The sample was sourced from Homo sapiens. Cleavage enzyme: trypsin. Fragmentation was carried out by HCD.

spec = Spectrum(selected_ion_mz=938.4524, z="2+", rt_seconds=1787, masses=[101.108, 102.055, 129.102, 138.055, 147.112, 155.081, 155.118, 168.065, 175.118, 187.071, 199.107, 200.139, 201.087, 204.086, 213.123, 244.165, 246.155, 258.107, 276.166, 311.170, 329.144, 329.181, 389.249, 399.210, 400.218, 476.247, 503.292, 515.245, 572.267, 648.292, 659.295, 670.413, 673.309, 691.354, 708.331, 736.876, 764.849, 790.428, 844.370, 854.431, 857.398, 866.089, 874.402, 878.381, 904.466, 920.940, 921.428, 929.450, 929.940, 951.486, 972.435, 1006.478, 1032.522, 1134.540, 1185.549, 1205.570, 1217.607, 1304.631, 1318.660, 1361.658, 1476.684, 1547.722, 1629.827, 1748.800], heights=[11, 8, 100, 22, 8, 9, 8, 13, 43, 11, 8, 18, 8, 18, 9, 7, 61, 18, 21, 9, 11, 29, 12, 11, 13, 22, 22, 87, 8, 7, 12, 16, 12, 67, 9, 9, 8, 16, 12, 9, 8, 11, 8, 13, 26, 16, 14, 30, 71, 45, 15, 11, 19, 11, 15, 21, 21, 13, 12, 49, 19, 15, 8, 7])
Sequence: KAEADGSGQQNVGMNLTR
Reliability: 0.99
Modified residues: none; Chemical formula: C74H126N26O29S; Calculated monoisotopic mass: 1874.8905 Da; Intensity explained: 55%; Bond coverage: 15 of 17; From protein: Polyhomeotic-like protein 1 (PHC1, P78364); Neutral mass: 1874.890 Da; Residues whose order the peaks leave open: G8-Q9, G13-M14
Peak labels: 101.108 a1, 102.055 E immonium, 175.118 y1, 187.071 internal AD, 200.139 b2, 201.087 internal AE, 276.166 y2, 311.170 b3-H2O, 329.181 b3, 389.249 y3, 400.218 b4, 503.292 y4, 515.245 b5, 572.267 b6, 659.295 b7, 691.354 y6, 790.428 y7, 844.370 b9, 874.402 y17^2, 904.466 y8, 929.450 p-H2O^2, 929.940 p-NH3^2, 972.435 b10, 1032.522 y9, 1185.549 b12, 1217.607 y11, 1304.631 y12, 1361.658 y13, 1476.684 y14, 1547.722 y15